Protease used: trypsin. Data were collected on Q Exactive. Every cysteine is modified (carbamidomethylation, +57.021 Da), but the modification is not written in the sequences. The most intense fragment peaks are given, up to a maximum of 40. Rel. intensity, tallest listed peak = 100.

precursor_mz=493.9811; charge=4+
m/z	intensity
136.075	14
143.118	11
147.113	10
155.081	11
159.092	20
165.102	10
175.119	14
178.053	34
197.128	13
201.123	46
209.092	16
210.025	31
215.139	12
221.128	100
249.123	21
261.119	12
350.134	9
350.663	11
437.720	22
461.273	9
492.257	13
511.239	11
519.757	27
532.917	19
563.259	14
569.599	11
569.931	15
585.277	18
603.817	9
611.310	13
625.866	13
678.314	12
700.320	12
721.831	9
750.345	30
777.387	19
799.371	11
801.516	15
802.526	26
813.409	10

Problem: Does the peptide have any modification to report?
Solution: No reportable modification.

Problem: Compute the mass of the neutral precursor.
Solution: 1971.895 Da [(m/z − 1.00728) × 4].

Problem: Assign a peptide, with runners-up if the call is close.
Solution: TFQPGSWMPRDGKSHNQ
Estimated probability: 99%

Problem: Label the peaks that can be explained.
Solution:
  221.128 a2
  750.345 y13(2+)
  519.757 y9(2+)
  249.123 b2
  159.092 Imm-W
  532.917 y14(3+)
  585.277 y10(2+)
  678.314 y11(2+)
  261.119 y2
  511.239 y9-NH3(2+)
  721.831 y12(2+)

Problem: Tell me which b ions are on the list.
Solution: b2.